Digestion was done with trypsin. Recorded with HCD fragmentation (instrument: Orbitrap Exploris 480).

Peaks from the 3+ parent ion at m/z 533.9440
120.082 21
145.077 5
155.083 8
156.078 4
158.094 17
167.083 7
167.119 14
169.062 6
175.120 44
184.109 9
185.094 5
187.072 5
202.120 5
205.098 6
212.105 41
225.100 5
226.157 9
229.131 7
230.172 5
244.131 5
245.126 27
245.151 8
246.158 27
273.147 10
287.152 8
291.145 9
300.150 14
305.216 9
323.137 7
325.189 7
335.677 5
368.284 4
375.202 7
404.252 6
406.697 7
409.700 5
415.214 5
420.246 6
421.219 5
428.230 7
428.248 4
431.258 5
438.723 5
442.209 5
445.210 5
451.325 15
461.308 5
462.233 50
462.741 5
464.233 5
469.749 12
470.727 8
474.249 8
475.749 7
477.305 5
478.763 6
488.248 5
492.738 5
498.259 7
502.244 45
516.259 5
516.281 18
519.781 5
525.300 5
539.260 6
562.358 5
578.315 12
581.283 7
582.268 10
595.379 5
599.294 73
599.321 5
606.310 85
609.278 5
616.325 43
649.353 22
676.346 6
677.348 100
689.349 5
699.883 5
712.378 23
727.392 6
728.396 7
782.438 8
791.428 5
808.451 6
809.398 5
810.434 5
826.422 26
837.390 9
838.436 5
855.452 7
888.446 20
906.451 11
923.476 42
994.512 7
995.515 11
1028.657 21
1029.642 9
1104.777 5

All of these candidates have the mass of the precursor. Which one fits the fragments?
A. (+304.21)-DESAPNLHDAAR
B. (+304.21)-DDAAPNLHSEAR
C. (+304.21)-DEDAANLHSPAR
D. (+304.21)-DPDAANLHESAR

B; (+304.21)-DDAAPNLHSEAR. Totals of matched b and y ions: 3 for A, 14 for B, 3 for C and 9 for D.

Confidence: 99%
Annotation: y1-NH3 158.094; y1 175.120; int. PN-CO 184.109; int. DA 187.072; int. PN 212.105; int. HS 225.100; y2-NH3 229.131; y2 246.158; y5-H2O++ 291.145; y5++ 300.150; intact tag 305.216; int. PNL 325.189; y3 375.202; b1 420.246; y4-NH3 445.210; y4 462.233; a3 578.315; y5-H2O 581.283; y5-NH3 582.268; y5 599.294; b3 606.310; a4 649.353; b4 677.348; y6 712.378; y7-NH3 809.398; y7 826.422; b6 888.446; y8-NH3 906.451; y8 923.476; y9 994.512